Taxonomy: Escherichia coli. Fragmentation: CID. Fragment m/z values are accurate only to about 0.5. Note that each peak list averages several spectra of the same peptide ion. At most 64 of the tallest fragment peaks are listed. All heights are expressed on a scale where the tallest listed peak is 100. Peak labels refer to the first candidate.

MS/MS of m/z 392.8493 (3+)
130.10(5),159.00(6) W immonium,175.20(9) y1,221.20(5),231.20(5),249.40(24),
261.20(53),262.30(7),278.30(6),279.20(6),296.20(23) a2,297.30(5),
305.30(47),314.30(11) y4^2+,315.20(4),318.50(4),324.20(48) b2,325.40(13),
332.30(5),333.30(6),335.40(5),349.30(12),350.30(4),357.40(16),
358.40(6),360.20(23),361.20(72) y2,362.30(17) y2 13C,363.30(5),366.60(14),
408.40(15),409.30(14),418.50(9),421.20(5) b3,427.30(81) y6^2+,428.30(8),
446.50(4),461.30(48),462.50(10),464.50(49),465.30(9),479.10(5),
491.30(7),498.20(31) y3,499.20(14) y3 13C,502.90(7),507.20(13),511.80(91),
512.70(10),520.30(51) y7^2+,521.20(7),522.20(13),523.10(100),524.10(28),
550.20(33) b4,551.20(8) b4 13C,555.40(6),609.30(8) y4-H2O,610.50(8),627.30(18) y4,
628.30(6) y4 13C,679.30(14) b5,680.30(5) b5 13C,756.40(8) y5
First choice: HWPEEHWR
Confidence in the match: 99%
Also possible: none
PTMs: none; Monoisotopic mass: 1175.5261 Da; Share of listed intensity explained: 39%; Bond coverage: 7 of 7; Protein match: Lipopolysaccharide heptosyltransferase 1 (waaC, P24173); Residues whose order the peaks leave open: none